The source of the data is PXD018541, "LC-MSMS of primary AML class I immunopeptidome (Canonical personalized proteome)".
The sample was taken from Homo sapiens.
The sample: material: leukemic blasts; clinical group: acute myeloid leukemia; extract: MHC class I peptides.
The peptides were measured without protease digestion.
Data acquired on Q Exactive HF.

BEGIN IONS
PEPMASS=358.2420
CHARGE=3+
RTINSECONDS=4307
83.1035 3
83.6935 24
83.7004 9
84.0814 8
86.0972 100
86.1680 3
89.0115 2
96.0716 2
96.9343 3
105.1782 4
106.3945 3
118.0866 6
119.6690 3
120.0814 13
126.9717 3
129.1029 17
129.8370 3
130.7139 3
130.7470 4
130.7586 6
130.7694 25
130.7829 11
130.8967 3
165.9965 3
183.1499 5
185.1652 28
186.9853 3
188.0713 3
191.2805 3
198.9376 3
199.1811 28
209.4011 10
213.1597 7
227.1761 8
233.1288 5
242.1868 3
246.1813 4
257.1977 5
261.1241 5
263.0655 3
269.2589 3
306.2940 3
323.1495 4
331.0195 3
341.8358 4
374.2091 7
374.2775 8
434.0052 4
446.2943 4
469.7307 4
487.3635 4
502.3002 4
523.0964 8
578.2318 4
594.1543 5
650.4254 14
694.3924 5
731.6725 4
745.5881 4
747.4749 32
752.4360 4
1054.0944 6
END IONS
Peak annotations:
118.09	y1
246.18	y2
374.28	y3
487.36	y4
650.43	y5
747.47	y6
213.16	b2
185.17	a2
374.21	int(LPY)
502.30	int(PYIK)
84.08	K-NH3 immonium
86.10	L/I immonium
Candidate peptides: {"VLLPYIKKV": "98%"}
Chemical formula: C54H93N11O11
Calculated mass: 1071.7056 Da
Mass error: -1.3 ppm
Share of listed intensity explained: 43%
Bond coverage: 7 of 8
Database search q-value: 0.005
Protein match: Protein furry homolog (FRY, Q5TBA9)
Protein positions: 1470-1478
Measured neutral mass: 1071.704 Da